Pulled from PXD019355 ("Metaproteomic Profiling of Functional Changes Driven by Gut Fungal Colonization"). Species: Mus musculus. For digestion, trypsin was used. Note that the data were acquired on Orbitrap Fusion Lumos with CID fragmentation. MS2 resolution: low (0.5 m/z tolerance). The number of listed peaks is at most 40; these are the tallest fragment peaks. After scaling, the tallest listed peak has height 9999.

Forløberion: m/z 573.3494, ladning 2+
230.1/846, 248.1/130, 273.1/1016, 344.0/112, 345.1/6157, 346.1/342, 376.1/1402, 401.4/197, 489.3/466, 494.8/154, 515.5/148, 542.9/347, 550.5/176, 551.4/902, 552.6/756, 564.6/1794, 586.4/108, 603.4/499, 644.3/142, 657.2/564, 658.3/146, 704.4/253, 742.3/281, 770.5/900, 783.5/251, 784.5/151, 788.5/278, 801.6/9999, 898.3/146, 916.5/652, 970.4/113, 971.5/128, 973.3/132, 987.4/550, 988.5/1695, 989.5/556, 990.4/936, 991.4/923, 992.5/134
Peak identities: 376.1 y1; 586.4 y3; 801.6 y6; 345.1 b1; 657.2 b5; 770.5 b6; 783.5 y6-H2O; 742.3 a6; 658.3 b5 isotope
Suggested sequence: (tmt)-DSGAPIK(tmt) 90%
PTMs: a TMT 6/10/11-plex tag on the N-terminus and a TMT 6/10/11-plex tag on K7 | Chemical formula: C45[13C]8H90N10[15N]2O15 | Matched intensity: 57% | Backbone bonds with an ion: 4 of 6 | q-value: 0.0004 | Source protein: ATP synthase F(1) complex catalytic subunit beta, mitochondrial (Atp5f1b, P56480) | Residues: 127-133 | Observed mass: 1144.684 Da | Specificity: one end was not made by the enzyme